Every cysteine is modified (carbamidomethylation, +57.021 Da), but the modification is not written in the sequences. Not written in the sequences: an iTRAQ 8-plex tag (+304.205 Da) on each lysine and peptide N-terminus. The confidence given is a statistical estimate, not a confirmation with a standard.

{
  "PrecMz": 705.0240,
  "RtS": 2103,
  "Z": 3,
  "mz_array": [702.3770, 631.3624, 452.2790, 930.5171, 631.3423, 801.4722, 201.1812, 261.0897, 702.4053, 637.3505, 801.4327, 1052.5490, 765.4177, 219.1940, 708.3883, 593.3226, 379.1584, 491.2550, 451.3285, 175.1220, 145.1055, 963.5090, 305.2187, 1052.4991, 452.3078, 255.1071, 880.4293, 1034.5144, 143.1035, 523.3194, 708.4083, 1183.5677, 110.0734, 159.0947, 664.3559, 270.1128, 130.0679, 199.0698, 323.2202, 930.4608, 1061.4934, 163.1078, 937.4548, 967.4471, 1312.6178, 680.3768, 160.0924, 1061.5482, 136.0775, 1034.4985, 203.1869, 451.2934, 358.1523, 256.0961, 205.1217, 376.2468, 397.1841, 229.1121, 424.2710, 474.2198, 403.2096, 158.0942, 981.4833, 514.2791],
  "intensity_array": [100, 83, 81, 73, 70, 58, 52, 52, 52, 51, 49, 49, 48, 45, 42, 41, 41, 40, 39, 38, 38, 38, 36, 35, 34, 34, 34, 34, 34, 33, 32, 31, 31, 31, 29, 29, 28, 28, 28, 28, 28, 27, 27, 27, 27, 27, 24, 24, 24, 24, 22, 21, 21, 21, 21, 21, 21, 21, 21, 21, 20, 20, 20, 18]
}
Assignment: FANAGDTAMEVAGNTAIR
P(correct): 0.99
Elemental formula: C82[13C]7H145N26[15N]O30S | Mass error: -3.5 ppm | Matched intensity: 36% | Stretches of unproven order: G13-I17
Fragment annotation:
- y1, 175.1220
- y6, 631.3423
- y7, 702.3770
- y8, 801.4722
- y9, 930.5171
- y10, 1061.5482
- b1, 452.2790
- b2, 523.3194
- b3, 637.3505
- b4, 708.3883
- b5, 765.4177
- b6, 880.4293
- b7, 981.4833
- b8, 1052.5490
- b9, 1183.5677
- b10, 1312.6178
- y1-NH3, 158.0942
- b8-H2O, 1034.5144

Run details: Sample source (organism): Arachis hypogaea. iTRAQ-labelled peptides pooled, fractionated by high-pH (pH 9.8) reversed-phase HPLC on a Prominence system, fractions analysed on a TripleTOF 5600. Sample details: run type: fraction series; material: shell; extract: high-pH reversed-phase peptide fraction; itraq channels: mixed treatment conditions. Digestion: trypsin. Acquisition instrument: TripleTOF 5600.